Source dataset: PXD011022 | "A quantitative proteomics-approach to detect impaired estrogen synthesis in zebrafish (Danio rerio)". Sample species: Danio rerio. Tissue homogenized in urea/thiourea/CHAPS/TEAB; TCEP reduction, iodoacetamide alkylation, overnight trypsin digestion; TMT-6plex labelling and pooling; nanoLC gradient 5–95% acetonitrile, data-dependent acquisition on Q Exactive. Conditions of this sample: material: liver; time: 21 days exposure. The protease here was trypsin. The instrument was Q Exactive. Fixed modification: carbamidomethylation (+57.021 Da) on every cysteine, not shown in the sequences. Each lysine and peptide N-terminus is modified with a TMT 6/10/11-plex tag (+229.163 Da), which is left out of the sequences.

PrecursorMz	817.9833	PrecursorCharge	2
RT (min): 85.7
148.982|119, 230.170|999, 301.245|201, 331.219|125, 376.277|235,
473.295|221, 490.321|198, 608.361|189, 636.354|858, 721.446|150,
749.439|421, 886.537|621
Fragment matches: {"376.277": "y1", "490.321": "y2", "886.537": "y5", "473.295": "b3", "636.354": "b4", "749.439": "b5", "301.245": "a1", "608.361": "a4", "721.446": "a5", "230.170": "intact tag"}
Proposed sequence: VSGYIPWINK
Conf.: confident
Chemical formula: C73[13C]8H125N15[15N]2O18 | Precursor error: -4.7 ppm | Backbone bonds with an ion: 5 of 9 | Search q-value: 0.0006 | Protein match: pancreatic elastase II (ela2, F1Q5I4) | Position in protein: 252-261 | Protein's organism: Danio rerio | Neutral mass: 1633.952 Da